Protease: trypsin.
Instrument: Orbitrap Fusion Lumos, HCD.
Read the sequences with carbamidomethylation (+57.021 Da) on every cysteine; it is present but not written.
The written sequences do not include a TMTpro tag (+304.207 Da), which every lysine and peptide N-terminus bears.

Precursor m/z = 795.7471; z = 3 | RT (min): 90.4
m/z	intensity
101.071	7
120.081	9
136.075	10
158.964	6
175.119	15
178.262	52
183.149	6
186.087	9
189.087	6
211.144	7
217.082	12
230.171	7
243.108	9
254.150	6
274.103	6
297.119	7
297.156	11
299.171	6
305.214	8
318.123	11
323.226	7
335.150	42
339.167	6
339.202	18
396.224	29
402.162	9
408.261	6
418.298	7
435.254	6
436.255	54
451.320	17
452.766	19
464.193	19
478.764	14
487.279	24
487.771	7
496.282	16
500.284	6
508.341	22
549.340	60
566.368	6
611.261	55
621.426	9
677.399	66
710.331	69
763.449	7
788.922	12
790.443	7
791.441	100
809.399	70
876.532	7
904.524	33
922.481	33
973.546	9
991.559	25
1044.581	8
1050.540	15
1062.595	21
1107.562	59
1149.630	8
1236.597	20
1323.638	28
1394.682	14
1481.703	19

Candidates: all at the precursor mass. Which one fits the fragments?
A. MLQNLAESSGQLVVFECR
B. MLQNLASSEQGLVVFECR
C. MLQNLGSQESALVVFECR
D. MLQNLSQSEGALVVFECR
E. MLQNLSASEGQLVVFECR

Option E: MLQNLSASEGQLVVFECR.

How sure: 99%
Peaks accounted for: 101.071 = Imm-Q, 120.081 = Imm-F, 175.119 = y(1), 186.087 = internal GQ, 189.087 = internal SE-CO, 217.082 = internal SE, 243.108 = internal QN, 274.103 = internal SEG, 299.171 = internal GQL, 305.214 = intact tag, 318.123 = y(2)-NH3, 335.150 = y(2), 402.162 = internal SEGQ, 408.261 = a(1), 436.255 = b(1), 464.193 = y(3), 549.340 = b(2), 611.261 = y(4), 677.399 = b(3), 710.331 = y(5), 763.449 = a(4), 791.441 = b(4), 809.399 = y(6), 876.532 = a(5), 904.524 = b(5), 922.481 = y(7), 973.546 = b(6)-H2O, 991.559 = b(6), 1044.581 = b(7)-H2O, 1050.540 = y(8), 1062.595 = b(7), 1107.562 = y(9), 1149.630 = b(8), 1236.597 = y(10), 1323.638 = y(11), 1394.682 = y(12), 1481.703 = y(13)